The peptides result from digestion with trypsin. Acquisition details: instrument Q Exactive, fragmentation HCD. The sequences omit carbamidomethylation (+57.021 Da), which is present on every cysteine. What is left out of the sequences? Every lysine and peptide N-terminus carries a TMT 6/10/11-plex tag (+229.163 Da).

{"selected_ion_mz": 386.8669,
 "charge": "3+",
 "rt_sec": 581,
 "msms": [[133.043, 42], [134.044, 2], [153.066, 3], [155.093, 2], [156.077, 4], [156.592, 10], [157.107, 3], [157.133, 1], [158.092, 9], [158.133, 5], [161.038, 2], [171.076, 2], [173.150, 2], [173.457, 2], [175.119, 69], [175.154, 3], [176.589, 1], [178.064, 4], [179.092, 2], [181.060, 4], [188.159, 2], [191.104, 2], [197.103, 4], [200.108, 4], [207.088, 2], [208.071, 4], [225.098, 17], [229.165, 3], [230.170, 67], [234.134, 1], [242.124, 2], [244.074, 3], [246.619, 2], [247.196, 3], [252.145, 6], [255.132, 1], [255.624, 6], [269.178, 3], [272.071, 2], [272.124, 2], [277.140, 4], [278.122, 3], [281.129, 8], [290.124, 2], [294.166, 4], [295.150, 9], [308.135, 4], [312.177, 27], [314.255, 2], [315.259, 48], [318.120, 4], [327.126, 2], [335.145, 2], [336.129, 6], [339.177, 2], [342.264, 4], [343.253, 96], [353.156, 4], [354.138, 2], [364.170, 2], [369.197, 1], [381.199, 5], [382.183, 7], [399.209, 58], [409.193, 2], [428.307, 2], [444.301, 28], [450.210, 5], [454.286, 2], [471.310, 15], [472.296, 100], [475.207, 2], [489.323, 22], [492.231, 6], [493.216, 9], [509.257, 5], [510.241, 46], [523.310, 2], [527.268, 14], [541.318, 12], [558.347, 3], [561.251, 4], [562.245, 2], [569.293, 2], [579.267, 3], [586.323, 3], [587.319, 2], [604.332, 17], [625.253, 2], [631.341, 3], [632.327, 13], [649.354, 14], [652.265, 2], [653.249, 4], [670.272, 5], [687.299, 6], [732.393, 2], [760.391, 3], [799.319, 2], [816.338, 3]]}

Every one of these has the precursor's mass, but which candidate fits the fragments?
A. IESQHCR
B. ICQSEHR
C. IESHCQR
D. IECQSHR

D. Matches among the b and y ions: 6 for A, 6 for B, 5 for C and 12 for D.

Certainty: very high
Interpreted peaks: 133.04: C(cam) immonium; 134.04: C(cam) immonium M+1; 156.59: y2++; 157.11: y1-H2O; 158.09: y1-NH3; 175.12: y1; 191.10: y3-H2O++; 197.10: internal-SH-CO; 200.11: y3++; 207.09: internal-SH-H2O; 225.10: internal-SH; 230.17: cleaved tag; 255.13: y4-H2O++; 255.62: y4-NH3++; 294.17: y2-H2O; 295.15: y2-NH3; 312.18: y2; 315.26: a1; 335.15: y5-H2O++; 343.25: b1; 353.16: internal-QSH; 381.20: y3-H2O; 382.18: y3-NH3; 399.21: y3; 444.30: a2; 454.29: b2-H2O; 472.30: b2; 509.26: y4-H2O; 510.24: y4-NH3; 527.27: y4; 604.33: a3; 632.33: b3; 670.27: y5-NH3; 687.30: y5; 732.39: a4; 760.39: b4; 799.32: y6-NH3; 816.34: y6